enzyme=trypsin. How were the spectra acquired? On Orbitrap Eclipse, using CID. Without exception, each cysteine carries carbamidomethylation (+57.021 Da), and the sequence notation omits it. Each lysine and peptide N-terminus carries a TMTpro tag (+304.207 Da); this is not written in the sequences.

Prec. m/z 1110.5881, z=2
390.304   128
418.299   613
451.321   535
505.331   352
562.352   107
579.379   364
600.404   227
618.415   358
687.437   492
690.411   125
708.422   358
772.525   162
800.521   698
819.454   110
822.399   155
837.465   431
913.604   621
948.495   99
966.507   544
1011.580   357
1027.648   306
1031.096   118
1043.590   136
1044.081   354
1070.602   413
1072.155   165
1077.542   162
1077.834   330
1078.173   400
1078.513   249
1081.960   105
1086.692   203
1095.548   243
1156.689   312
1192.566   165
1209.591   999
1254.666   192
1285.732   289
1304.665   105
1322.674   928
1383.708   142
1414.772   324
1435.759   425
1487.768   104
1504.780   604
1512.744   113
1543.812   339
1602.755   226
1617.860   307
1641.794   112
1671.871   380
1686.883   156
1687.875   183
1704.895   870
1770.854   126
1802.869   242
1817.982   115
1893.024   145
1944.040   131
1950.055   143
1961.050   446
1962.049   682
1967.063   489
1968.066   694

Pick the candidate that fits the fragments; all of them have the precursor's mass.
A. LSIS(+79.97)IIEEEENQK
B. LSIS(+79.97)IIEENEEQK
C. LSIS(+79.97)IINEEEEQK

C fits best. Tally of matched b and y ions: 12 for A, 16 for B and 19 for C.

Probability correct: 0.99
Interpreted peaks: a1 at 390.304, b1 at 418.299, y1 at 451.321, b2 at 505.331, y2-NH3 at 562.352, y2 at 579.379, b3-H2O at 600.404, b3 at 618.415, b4-H3PO4 at 687.437, y3-H2O at 690.411, y3 at 708.422, b5-H3PO4 at 800.521, y4-H2O at 819.454, y4 at 837.465, b6-H3PO4 at 913.604, y5-H2O at 948.495, y5 at 966.507, b6 at 1011.580, b7-H3PO4 at 1027.648, y6-H2O at 1077.542, y6-NH3 at 1078.513, y6 at 1095.548, b8-H3PO4 at 1156.689, y7-NH3 at 1192.566, y7 at 1209.591, b8 at 1254.666, b9-H3PO4 at 1285.732, y8-H2O at 1304.665, y8 at 1322.674, b9 at 1383.708, b10-H3PO4 at 1414.772, y9 at 1435.759, y10-H3PO4 at 1504.780, b10 at 1512.744, b11-H3PO4 at 1543.812, y10 at 1602.755, y11-H3PO4 at 1617.860, b11 at 1641.794, b12-H3PO4 at 1671.871, y12-H3PO4 at 1704.895, y12 at 1802.869